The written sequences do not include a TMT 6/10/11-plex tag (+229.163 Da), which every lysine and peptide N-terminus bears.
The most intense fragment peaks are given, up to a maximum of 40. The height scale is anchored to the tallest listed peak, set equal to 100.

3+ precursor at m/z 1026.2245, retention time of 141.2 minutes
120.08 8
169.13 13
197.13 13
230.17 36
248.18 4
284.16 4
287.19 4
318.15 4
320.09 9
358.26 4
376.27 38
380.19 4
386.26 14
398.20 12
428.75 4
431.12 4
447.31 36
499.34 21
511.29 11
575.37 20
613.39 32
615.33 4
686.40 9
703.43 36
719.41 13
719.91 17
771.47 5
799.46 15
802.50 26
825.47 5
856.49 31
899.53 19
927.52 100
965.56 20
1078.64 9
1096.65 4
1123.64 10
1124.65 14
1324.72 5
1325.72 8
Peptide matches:
#1 GVINWGAPVSNLLEDGM[+15.9949]LYVQQAK (99%)
Elemental formula: C133[13C]8H224N32[15N]2O40S
Theoretical neutral mass: 3075.6469 Da
Cleavages seen: 16 of 23
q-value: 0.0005
Taxon: Drosophila melanogaster
Assigned peaks: 927.52 b7, 376.27 y1, 703.43 y4, 230.17 tag ion, 447.31 y2, 613.39 b4, 856.49 b6, 802.50 y5, 499.34 b3, 965.56 y6, 575.37 y3, 899.53 a7, 799.46 b5, 386.26 b2, 169.13 internal PV-CO, 197.13 internal PV, 398.20 internal PVSN, 511.29 internal PVSNL, 1123.64 b9, 320.09 internal DGM[+15.9949], 686.40 y4-NH3, 1078.64 y7, 1324.72 b11, 771.47 a5, 287.19 b1, 318.15 internal GM[+15.9949]L, 358.26 a2, 284.16 internal PVS

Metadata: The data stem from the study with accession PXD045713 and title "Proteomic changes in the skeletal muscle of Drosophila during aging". The origin of the sample is Drosophila melanogaster. The sample: run type: fraction series; strain: w1118; material: thorax (skeletal muscle), male; mixed conditions: age 1 week and 8 weeks; fraction: 8. Protease for the digest: trypsin. These are HCD spectra acquired on Orbitrap Fusion.